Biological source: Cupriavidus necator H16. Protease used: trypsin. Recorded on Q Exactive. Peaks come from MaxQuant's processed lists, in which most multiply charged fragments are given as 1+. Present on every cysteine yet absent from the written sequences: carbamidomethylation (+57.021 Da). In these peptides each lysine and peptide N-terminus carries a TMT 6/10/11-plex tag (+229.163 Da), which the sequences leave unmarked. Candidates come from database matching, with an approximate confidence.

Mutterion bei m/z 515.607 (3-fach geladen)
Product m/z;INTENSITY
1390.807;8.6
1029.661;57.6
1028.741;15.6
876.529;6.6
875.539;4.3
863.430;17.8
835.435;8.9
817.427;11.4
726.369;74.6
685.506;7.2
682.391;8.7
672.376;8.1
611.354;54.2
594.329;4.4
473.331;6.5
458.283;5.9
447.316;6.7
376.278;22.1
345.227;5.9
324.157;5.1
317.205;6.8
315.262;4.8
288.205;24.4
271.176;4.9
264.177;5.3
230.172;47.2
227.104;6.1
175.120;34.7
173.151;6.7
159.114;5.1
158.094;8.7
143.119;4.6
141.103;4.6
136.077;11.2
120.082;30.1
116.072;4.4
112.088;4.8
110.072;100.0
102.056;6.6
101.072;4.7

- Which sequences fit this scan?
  {"SFFDHAPPELR": "99%"}

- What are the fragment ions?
  102.056 imm. E, 110.072 imm. H, 112.088 imm. R-NH3, 120.082 imm. F, 158.094 y1-NH3, 175.120 y1, 227.104 internal-PE, 230.172 cleaved tag, 271.176 y2-NH3, 288.205 y2, 317.205 b1, 324.157 internal-PPE, 594.329 y5-NH3, 611.354 y5, 682.391 y6, 726.369 b4, 835.435 a5, 863.430 b5